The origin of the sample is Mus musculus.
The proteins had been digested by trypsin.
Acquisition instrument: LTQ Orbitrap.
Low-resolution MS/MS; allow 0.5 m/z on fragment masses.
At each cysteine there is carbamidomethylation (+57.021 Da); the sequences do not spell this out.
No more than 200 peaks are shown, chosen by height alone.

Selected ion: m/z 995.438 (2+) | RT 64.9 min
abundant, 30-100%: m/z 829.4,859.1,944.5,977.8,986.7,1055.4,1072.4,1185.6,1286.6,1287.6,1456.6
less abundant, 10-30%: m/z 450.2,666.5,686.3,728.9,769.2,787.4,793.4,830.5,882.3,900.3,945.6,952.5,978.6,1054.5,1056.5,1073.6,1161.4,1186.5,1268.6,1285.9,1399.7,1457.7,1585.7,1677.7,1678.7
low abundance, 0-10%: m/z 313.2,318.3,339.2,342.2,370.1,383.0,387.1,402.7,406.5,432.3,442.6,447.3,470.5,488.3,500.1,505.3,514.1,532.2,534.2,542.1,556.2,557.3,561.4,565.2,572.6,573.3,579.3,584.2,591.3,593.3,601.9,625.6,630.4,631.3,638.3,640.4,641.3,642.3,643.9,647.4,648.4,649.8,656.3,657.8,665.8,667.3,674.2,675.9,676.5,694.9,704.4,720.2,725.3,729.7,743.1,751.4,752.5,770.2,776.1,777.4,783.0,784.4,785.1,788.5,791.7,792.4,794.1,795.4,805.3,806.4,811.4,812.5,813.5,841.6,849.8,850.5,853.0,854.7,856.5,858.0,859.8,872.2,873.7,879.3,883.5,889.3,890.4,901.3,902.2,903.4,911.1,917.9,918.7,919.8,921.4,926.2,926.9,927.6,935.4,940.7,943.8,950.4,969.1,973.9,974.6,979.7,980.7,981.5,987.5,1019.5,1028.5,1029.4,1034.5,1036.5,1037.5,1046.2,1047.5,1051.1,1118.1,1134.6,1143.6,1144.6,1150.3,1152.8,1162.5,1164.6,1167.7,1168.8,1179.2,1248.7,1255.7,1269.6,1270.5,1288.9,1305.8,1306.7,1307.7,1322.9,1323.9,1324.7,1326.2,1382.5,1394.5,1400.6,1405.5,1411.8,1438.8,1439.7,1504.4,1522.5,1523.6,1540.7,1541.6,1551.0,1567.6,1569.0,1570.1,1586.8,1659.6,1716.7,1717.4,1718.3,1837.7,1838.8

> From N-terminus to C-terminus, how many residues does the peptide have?
Number of residues: 16.

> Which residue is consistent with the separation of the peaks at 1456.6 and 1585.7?
Measured gap 129.1 versus residue mass 129.0: a match to glutamate (E).

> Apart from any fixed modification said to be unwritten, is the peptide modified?
Affirmative: a heavy SILAC label on K16.

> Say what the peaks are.
y2 +CK[+6.0201]: 313.2
y3 +H: 450.2
y4 +E: 579.3
y5 +S: 666.5
y6 +Y: 829.4
y7 +D: 944.5
y8 +Q: 1072.4
y9 +L: 1185.6
y10 +T: 1286.6
y11 +L: 1399.7
y12 +G: 1456.6
y12²⁺: 728.9
y13 +E: 1585.7
y13²⁺: 793.4
y14 +M: 1716.7
y14²⁺: 859.1
b4: 534.2
b5 +G: 591.3
b6 +L: 704.4
b7 +T: 805.3
b11: 1324.7
b13 +SE: 1540.7
b14 +H: 1677.7
y5-H2O: 648.4
y6-H2O: 811.4
y8-H2O: 1054.5
y8-NH3: 1055.4
y10-H2O: 1268.6
b5-H2O: 573.3
b6-H2O: 686.3
b7-H2O: 787.4
b9-H2O: 1028.5
b10-H2O: 1143.6
b11-H2O: 1306.7
a7: 777.4
parent-H2O²⁺: 986.7
y5 M+1: 667.3
b7-H2O M+1: 788.5
b7 M+1: 806.4
y6-H2O M+1: 812.5
y6 M+1: 830.5
y7 M+1: 945.6
b9-H2O M+1: 1029.4
y8-NH3 M+1: 1056.5
y9 M+1: 1186.5
y10 M+1: 1287.6
y11 M+1: 1400.6
y12 M+1: 1457.7
b13 M+1: 1541.6
y13 M+1: 1586.8
b14 M+1: 1678.7

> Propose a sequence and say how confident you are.
- SWMEGLTLQDYSEHCK[+6.0201] 0.99

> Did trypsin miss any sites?
Missed cleavages: none.

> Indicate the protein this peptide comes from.
26S proteasome non-ATPase regulatory subunit 14 (Psmd14, O35593), residues 224 to 239.

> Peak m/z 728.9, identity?
The identity of the m/z 728.9 peak is y12²⁺: the last 12 residues (GLTLQDYSEHCK), charge 2+.

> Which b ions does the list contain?
b4, b5, b6, b7, b11, b13 and b14.